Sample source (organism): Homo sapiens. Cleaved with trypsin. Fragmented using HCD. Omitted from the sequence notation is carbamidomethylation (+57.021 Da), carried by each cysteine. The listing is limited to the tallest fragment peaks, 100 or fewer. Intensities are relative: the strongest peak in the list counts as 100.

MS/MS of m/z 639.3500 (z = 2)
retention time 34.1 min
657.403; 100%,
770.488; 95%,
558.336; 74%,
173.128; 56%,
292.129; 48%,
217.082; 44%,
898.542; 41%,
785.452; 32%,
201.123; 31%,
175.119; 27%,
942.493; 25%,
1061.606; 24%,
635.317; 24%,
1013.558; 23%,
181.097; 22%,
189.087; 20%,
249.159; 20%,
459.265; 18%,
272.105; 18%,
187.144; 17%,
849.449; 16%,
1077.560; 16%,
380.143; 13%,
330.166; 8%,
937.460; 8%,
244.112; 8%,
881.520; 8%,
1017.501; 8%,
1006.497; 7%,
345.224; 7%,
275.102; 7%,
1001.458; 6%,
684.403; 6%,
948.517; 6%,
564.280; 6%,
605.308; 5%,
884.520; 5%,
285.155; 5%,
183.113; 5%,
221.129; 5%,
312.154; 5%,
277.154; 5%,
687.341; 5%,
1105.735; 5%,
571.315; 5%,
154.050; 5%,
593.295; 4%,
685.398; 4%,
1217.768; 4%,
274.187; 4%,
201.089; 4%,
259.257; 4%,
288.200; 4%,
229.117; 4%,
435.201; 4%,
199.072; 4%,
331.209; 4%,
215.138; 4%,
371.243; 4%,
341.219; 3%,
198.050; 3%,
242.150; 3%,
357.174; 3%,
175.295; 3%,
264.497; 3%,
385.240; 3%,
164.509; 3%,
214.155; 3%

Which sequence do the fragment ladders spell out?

Precursor m/z = 639.3500, charge = 2+, neutral mass = 1276.685 Da.

Reading from the C-terminal end, the y series starts at water plus a proton (19.018):
y1 175.119: +156.101 = R
y2 274.187: +99.068 = V
y3 345.224: +71.037 = A
y4 459.265: +114.041 = N
y5 558.336: +99.071 = V
y6 657.403: +99.067 = V
y7 770.488: +113.085 = L/I
y8 898.542: +128.054 = Q
y9 1061.606: +163.064 = Y
Difference between MH+ and the last y ion: 216.09 = possibly D + T, or E + S

The b series goes from the N-terminus, and its starting value is a proton (1.007):
b2 217.082: +216.075 = possibly D + T, or E + S
b3 380.143: +163.061 = Y

From these steps alone: [216.075 Da]YQLVVNAVR. L = Leu or Ile.

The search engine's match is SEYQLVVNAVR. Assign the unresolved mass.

The gap of 216.075 is SE, calculated 216.075.
Calculated mass 1276.678 Da; observed 1276.685 Da.

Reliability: 99%
Peak assignments: 175.119 is y1, 189.087 is a2, 199.072 is b2-H2O, 214.155 is int(QL-CO), 217.082 is b2, 242.150 is int(QL), 274.187 is y2, 285.155 is int(VNA), 292.129 is int(YQ), 341.219 is int(QLV), 345.224 is y3, 380.143 is b3, 459.265 is y4, 558.336 is y5, 657.403 is y6, 770.488 is y7, 881.520 is y8-NH3, 898.542 is y8, 1061.606 is y9